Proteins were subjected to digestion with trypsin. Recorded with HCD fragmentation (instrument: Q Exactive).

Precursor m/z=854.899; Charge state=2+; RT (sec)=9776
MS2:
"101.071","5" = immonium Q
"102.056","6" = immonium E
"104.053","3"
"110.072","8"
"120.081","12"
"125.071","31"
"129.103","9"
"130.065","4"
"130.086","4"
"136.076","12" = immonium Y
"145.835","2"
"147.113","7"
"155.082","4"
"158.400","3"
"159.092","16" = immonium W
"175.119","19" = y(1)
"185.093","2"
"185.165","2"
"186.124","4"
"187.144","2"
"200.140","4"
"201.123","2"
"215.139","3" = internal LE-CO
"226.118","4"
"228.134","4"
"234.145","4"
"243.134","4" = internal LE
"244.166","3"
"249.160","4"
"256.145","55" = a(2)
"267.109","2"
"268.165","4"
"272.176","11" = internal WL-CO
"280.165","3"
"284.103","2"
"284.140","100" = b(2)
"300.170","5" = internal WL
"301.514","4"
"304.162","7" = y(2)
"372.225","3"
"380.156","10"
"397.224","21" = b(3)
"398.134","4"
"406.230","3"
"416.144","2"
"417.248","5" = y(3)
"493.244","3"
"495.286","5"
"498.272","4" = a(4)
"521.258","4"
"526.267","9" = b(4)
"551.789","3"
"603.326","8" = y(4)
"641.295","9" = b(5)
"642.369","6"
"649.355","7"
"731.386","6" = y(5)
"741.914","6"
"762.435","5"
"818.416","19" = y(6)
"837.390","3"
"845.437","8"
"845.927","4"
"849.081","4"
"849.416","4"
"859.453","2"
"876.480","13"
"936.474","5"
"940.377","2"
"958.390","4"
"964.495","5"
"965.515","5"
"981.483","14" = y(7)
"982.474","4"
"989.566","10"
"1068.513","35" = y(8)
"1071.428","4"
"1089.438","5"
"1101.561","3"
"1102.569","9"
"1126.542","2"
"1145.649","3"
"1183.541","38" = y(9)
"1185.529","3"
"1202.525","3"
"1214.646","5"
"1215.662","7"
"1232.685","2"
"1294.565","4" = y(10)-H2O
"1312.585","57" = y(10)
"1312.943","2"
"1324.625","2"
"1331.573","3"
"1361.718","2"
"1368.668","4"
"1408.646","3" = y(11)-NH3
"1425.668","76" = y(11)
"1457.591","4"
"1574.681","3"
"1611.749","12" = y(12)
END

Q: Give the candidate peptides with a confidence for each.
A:
#1 PWLEDSYSQWLER (secure)

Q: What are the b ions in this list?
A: b2, b3, b4 and b5.

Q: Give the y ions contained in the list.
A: y1, y2, y3, y4, y5, y6, y7, y8, y9, y10, y11 and y12.